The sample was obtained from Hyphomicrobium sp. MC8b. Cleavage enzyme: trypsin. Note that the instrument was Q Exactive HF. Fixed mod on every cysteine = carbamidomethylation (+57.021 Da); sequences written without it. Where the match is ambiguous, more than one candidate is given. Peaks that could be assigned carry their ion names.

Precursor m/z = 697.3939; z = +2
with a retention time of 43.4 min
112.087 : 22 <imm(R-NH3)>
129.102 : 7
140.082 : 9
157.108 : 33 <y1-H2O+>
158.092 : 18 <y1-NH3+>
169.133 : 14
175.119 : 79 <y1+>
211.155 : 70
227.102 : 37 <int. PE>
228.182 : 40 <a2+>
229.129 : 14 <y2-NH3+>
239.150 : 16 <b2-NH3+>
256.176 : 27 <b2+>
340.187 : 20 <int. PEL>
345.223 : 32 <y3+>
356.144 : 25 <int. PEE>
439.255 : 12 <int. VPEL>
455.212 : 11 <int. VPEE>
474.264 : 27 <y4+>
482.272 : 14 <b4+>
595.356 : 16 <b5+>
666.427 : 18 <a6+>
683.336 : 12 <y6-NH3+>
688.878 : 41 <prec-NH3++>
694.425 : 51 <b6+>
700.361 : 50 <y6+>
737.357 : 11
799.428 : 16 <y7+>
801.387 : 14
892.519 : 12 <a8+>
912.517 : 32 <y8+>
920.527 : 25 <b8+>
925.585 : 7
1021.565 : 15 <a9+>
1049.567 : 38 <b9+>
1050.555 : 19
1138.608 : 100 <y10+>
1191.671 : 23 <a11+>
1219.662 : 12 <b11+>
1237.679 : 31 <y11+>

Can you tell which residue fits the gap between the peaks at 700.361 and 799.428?
The residue matching the gap of 99.067 is valine (V), residue mass 99.068.

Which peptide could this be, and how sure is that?
1. RVPELVPEEVAR (prob. 0.99)

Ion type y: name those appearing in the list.
y1, y3, y4, y6, y7, y8, y10 and y11.

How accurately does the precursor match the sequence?
The error is +0.5 ppm relative to the theoretical m/z of 697.3935.